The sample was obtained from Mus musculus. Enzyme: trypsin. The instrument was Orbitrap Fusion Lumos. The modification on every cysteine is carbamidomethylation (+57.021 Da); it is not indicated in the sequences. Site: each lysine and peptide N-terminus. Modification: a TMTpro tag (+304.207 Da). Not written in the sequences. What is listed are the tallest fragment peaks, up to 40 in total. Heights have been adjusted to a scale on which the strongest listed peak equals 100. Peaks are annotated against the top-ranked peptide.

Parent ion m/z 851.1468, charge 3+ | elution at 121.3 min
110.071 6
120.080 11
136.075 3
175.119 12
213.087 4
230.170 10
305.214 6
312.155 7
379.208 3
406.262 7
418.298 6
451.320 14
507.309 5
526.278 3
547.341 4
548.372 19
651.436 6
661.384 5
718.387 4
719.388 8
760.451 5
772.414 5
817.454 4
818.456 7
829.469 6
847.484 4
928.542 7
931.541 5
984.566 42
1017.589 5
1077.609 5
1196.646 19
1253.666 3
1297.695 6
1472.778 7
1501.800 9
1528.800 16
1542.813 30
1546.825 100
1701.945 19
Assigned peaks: imm. H at 110.071 | imm. F at 120.080 | cleaved tag at 305.214 | b1+ at 418.298 | y1+ at 451.320 | b2+ at 547.341 | y3+ at 651.436 | b3+ at 661.384 | b4+ at 760.451 | b5-H2O+ at 829.469 | b5+ at 847.484 | b6-H2O+ at 928.542 | b7+ at 1017.589
Assignment: LENVSVALEFLDHESIK (near certain)
PTMs: only the fixed ones
Elemental formula: C103[13C]14H189N23[15N]4O35
Calculated mass: 2550.4190 Da
Error: -0.2 ppm
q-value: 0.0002
From protein: Filamin-B (Flnb, Q80X90)
Location: 77-93
Precursor neutral mass: 2550.419 Da
Residues whose order the peaks leave open: V6-A7, L8-E14, S15-I16
Likely co-fragmented peptide: TTPDVIFVFGFR [z=2] - y1+ at 175.119 | y3+ at 379.208 | b2+ at 507.309 | y4+ at 526.278 | b4+ at 719.388 | y6+ at 772.414 | b5+ at 818.456 | b6+ at 931.541 | y8+ at 984.566 | y10+ at 1196.646 | y11+ at 1297.695